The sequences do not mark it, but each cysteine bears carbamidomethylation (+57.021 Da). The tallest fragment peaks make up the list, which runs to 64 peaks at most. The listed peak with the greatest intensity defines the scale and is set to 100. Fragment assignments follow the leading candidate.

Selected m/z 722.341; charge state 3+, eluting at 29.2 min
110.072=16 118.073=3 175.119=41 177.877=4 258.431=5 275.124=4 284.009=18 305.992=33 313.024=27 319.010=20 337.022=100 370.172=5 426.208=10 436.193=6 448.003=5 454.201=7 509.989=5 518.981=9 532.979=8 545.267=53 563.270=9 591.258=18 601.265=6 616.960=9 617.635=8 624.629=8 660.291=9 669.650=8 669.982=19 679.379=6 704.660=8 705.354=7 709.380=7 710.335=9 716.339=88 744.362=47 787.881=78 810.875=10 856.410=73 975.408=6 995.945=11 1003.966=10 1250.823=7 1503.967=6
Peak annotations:
- y1 +R, 175.12
- y5, 545.27
- y6 +D, 660.29
- y13++, 744.36
- y14++ +S, 787.88
- y15++ +H, 856.41
- y18++ +TGH, 1003.97
- y18+++, 669.65
- b5, 454.20
- b6 +H, 591.26
- b15++, 810.88
- b19++, 995.95
- y3-NH3, 370.17
- b5-H2O, 436.19
- a5, 426.21
- precursor-H2O+++, 716.34
- int HH, 275.12
- H immonium, 110.07
Peptide call: GTTGHHSPLFRGQEDASPDR
ID confidence: 0.90
Modifications: none; Intensity explained: 59%; Species: Homo sapiens; Order taken from the database: G1-T2, T3-H5, P8-E14, A16-D19

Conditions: The origin of the sample is Homo sapiens. Proteins were digested with trypsin. Peptide fragmentation: HCD.